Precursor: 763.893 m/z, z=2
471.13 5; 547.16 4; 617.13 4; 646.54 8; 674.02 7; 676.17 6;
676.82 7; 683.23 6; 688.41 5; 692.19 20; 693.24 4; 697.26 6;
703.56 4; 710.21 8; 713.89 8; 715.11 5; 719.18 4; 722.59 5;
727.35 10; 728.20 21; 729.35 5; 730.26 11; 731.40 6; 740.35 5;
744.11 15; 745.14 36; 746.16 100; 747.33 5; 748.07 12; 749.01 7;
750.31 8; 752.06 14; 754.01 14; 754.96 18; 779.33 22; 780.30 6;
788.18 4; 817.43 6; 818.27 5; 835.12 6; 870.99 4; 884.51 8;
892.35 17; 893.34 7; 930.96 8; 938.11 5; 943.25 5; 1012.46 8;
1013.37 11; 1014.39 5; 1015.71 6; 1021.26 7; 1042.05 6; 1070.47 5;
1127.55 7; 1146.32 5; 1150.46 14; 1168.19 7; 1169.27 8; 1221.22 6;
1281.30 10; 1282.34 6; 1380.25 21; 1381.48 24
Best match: SFAAEEISSM[Oxidation]VLVK (99%)
Chemical formula: C67H111N15O23S; Calculated monoisotopic mass: 1525.7698 Da; Backbone bonds with an ion: 9 of 13; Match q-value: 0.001; Neutral mass: 1525.771 Da
Peak labels:
617.13  b6-H2O
646.54  y12++
692.19  y6
693.24  y6 isotope
730.26  b7-H2O
731.40  b7-H2O isotope
748.07  b7
749.01  b7 isotope
754.96  p-H2O++
779.33  y7
780.30  y7 isotope
835.12  b8
892.35  y8
893.34  y8 isotope
1021.26  y9
1150.46  y10
1168.19  b11
1281.30  b12
1282.34  b12 isotope
1380.25  b13

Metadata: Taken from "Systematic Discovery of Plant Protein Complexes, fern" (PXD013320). Sample origin: Ceratopteris richardii. Sample conditions: run type: fraction series; material: frond extract; extract: native extract, size exclusion chromatography. Peptides were generated by digestion with trypsin. Analysis was carried out on Orbitrap Fusion. Low-resolution MS/MS; allow 0.5 m/z on fragment masses.